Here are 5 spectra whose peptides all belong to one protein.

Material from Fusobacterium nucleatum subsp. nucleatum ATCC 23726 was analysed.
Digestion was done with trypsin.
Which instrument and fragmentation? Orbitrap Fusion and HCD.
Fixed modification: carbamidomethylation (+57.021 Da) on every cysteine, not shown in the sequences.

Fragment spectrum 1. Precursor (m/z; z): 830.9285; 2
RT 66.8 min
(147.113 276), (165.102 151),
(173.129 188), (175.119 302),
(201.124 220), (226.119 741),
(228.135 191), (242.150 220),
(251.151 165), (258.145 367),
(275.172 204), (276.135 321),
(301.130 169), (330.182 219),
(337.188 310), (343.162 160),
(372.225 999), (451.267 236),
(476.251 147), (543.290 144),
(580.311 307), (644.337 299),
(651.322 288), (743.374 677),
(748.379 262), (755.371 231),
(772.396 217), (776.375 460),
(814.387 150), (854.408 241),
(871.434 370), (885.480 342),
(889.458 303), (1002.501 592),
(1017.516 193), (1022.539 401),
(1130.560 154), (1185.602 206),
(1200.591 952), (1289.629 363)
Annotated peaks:
372.225 y3
226.119 int(PQ)
776.375 b6
1022.539 y9
258.145 y2-NH3
1289.629 b11
885.480 y8
276.135 int(FQ)
889.458 b7
644.337 y6
147.113 y1
748.379 a6
755.371 y7-NH3
242.150 int(LQ)
201.124 b2
330.182 b3-H2O
772.396 y7
1185.602 y10
275.172 y2
1017.516 b8
173.129 a2
301.130 int(YH)
251.151 int(HL)
476.251 b4
543.290 y5
Interpretation: LSFQYHLQTGNPQK 99%

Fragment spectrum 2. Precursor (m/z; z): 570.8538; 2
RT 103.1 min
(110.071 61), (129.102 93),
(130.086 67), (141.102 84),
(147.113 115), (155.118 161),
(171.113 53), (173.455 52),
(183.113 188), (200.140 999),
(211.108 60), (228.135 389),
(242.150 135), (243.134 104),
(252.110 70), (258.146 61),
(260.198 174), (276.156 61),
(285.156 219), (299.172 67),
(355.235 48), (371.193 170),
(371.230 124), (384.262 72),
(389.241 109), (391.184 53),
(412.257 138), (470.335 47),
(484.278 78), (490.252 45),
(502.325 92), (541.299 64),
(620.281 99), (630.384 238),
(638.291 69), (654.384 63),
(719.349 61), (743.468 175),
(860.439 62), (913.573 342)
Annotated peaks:
200.140 a2
228.135 b2
913.573 y9
630.384 y6
285.156 b3
743.468 y7
260.198 y2
371.193 int(GAIE)
242.150 int(IGA)
371.230 y3-H2O
147.113 y1
389.241 y3
243.134 int(IE)
129.102 y1-H2O
502.325 y4
130.086 y1-NH3
211.108 b2-NH3
171.113 int(IG)
355.235 int(LIGA)
Interpretation: NIGLIGAIELK 99%

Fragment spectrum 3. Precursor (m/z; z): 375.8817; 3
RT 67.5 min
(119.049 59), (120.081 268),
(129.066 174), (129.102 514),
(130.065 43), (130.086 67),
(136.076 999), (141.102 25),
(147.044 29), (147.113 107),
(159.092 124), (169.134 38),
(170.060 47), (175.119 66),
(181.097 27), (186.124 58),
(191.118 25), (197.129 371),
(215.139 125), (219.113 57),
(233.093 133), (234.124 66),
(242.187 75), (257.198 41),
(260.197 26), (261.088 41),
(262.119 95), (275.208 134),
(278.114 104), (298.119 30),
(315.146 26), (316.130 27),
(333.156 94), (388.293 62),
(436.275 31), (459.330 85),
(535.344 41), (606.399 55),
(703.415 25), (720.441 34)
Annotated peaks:
136.076 imm. Y
129.102 y1-H2O
120.081 imm. F
275.208 y2
215.139 a2
147.113 y1
278.114 int(YN)
262.119 int(NF)
333.156 int(NFA)
459.330 y4
242.187 int(LK)
130.086 y1-NH3
234.124 int(NF-CO)
388.293 y3
219.113 int(FA)
606.399 y5
257.198 y2-H2O
720.441 y6
191.118 int(FA-CO)
703.415 y6-NH3
Interpretation: EIYNFALKK 99%

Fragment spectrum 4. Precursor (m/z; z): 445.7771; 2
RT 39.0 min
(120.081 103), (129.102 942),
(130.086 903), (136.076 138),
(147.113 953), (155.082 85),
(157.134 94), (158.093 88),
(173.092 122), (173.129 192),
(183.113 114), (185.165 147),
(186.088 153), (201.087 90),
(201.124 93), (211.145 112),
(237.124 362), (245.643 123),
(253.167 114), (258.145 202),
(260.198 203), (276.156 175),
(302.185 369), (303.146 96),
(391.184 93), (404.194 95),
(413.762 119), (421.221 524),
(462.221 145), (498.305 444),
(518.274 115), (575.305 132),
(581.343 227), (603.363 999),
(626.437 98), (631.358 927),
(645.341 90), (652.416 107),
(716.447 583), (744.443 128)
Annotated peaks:
603.363 a5
147.113 y1
129.102 y1-H2O
631.358 b5
130.086 y1-NH3
716.447 a6
421.221 b3
237.124 a2
260.198 y2
136.076 imm. Y
744.443 b6
518.274 b4
211.145 int(PL)
626.437 y5
404.194 b3-NH3
Interpretation: TYRPLIK 99%

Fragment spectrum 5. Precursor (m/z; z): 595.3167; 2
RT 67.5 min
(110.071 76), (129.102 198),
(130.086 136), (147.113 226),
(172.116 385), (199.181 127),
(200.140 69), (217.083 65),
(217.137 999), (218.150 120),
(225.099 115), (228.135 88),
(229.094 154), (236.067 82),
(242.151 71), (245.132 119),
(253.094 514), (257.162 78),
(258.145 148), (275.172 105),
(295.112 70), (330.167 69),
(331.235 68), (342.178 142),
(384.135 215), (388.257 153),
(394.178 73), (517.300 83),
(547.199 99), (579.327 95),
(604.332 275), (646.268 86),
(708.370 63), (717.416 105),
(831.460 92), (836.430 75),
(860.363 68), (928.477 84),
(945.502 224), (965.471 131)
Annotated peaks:
217.137 a2
604.332 y5
147.113 y1
945.502 y8
129.102 y1-H2O
229.094 int(NN)
388.257 y3
258.145 y2-NH3
342.178 int(INN)
130.086 y1-NH3
245.132 b2
717.416 y6
275.172 y2
831.460 y7
228.135 int(IN)
928.477 y8-NH3
517.300 y4
257.162 y2-H2O
242.151 int(LQ)
330.167 int(LSE)
200.140 int(IN-CO)
217.083 int(SE)
Interpretation: MINNLSELQK 99%
Likely also present: DHMYVVDIAK, 2+, precursor 595.80. Ions: y2 218.150, b2 253.094, y3 331.235, b3 384.135, b4 547.199, b5 646.268, b7 860.363

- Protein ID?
  Adenosylmethionine-8-amino-7-oxononanoate aminotransferase (bioA, D5RA44).

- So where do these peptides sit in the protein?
  MINNLSELQK (1-10), LSFQYHLQTGNPQK (127-140), TYRPLIK (169-175), NIGLIGAIELK (375-385), EIYNFALKK (397-405).

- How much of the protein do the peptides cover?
  Of the 446 residues in the protein, the peptides cover 51, or 11%.